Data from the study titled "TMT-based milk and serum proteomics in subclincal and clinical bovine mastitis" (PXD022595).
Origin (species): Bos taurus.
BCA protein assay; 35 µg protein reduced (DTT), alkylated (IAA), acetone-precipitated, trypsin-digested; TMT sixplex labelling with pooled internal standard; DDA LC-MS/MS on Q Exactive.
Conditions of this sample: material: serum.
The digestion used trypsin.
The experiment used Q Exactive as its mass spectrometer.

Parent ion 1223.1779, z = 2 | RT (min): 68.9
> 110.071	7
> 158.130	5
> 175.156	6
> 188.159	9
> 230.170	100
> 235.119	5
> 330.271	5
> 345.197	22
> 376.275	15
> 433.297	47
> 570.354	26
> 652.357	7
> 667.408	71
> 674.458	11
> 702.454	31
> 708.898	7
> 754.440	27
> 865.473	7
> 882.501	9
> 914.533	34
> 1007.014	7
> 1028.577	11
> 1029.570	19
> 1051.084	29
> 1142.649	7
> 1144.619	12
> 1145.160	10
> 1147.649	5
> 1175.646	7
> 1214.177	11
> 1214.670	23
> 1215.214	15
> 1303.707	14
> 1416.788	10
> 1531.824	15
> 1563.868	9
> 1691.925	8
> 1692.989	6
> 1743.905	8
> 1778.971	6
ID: (+229.16)-DK(+229.16)PDNFQLFQSPHGK(+229.16) (very strong, 99%)
Modifications: a TMT 6/10/11-plex tag on the N-terminus, a TMT 6/10/11-plex tag on K2 and a TMT 6/10/11-plex tag on K15
Molecular formula: C103[13C]12H176N25[15N]3O30
Calculated mass: 2444.3421 Da
Cleavages seen: 13 of 14
Source protein: Serotransferrin (TF, Q29443)
Residues: 300-314
Taxon: Bos taurus
Precursor neutral mass: 2444.341 Da
Interpreted peaks:
110.071,imm. H
230.170,intact tag
235.119,int. PH
345.197,b1
376.275,y1
433.297,y2
570.354,y3
652.357,b7++
667.408,y4
674.458,a2
702.454,b2
708.898,b8++
754.440,y5
865.473,y6-NH3
882.501,y6
914.533,b4
1028.577,b5
1029.570,y7
1051.084,y14++
1142.649,y8
1147.649,a6
1175.646,b6
1214.177,precursor-H2O++
1214.670,precursor-NH3++
1303.707,b7
1416.788,b8
1531.824,y11
1563.868,b9
1691.925,b10
1743.905,y13